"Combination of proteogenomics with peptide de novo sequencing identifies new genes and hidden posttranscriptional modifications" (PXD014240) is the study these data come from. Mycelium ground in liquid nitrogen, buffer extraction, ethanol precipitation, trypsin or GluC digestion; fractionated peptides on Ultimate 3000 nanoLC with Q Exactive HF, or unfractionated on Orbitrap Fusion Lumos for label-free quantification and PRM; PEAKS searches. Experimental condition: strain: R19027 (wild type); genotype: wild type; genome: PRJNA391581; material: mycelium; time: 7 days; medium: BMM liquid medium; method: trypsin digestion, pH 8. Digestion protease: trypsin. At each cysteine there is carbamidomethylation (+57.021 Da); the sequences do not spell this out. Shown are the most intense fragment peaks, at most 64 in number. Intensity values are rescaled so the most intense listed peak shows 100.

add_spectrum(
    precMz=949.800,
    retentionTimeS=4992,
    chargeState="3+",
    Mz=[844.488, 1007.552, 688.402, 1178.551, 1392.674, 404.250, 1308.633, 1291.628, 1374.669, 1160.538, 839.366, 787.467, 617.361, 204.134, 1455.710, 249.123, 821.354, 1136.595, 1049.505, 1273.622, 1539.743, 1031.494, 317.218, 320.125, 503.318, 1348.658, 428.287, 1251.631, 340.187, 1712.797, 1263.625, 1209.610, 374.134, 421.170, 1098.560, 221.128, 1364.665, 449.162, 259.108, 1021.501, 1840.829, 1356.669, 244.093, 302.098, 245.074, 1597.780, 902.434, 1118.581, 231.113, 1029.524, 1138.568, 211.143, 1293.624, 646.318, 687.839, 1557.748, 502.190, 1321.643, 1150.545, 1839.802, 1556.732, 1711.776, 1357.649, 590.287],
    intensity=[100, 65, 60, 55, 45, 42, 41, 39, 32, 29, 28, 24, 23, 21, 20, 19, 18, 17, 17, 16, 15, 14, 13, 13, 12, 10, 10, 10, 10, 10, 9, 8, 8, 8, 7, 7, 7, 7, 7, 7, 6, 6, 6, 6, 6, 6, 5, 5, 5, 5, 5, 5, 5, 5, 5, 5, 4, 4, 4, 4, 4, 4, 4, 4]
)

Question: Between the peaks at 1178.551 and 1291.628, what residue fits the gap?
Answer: The separation is 113.077, consistent with leucine or isoleucine (L/I) at residue mass 113.084.

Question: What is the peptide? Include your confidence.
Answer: EFDQYRPLELTFGDEYGVANVSLGK (prob. 99%)

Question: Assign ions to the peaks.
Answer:
- y2, 204.134
- y3, 317.218
- y4, 404.250
- y5, 503.318
- y6, 617.361
- y7, 688.402
- y8, 787.467
- y9, 844.488
- y10, 1007.552
- y11, 1136.595
- y12, 1251.631
- y13, 1308.633
- y14, 1455.710
- b6, 839.366
- b8, 1049.505
- b9, 1178.551
- b10, 1291.628
- b10++, 646.318
- b11, 1392.674
- b12, 1539.743
- b15, 1840.829
- y11-H2O, 1118.581
- b2-H2O, 259.108
- b3-H2O, 374.134
- b4-H2O, 502.190
- b6-H2O, 821.354
- b8-H2O, 1031.494
- b9-H2O, 1160.538
- b10-H2O, 1273.622
- b11-H2O, 1374.669
- b11-H2O++, 687.839
- a2, 249.123
- a9, 1150.545
- internal PL, 211.143
- internal DQ, 244.093
- internal DE, 245.074
- internal GDE, 302.098
- internal FGD, 320.125
- internal PLE, 340.187
- internal TFGD, 421.170

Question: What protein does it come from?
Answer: Exosome complex component RRP45 (SMACR_06484, A0A8S8ZQI9), residues 30 to 54.

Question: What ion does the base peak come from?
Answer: At m/z 844.488 the ion is y9, which denotes the last 9 residues (GVANVSLGK), charge 1+.

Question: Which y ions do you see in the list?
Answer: y2, y3, y4, y5, y6, y7, y8, y9, y10, y11, y12, y13 and y14.

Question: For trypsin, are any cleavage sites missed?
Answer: Missed cleavages: none.